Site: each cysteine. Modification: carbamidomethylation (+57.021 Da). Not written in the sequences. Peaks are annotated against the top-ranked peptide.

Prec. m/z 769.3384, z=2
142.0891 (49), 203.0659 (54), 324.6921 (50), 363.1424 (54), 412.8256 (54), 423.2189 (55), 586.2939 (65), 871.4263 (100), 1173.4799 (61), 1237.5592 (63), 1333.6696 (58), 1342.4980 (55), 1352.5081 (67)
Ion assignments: 203.0659 [b2], 423.2189 [y3], 586.2939 [y4], 871.4263 [y7]
Potential peptides:
1) DSVSDYVADYFEK [probable, 90%]
Calculated monoisotopic mass: 1536.6620 Da
Precursor mass error: +0.1 ppm
Matched intensity: 35%
Bonds covered: 4 of 12

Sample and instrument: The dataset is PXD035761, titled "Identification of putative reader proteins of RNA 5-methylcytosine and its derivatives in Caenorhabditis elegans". Material from Caenorhabditis elegans was analysed. The sample: material: whole worm lysate, RNA bait pulldown; time: gravid adult; medium: NGM plates with E. coli HB101. The peptides come from proteins digested with trypsin. The instrument in this experiment was Q Exactive. Where isotope peaks gave a fragment's charge, it was converted to its singly charged m/z.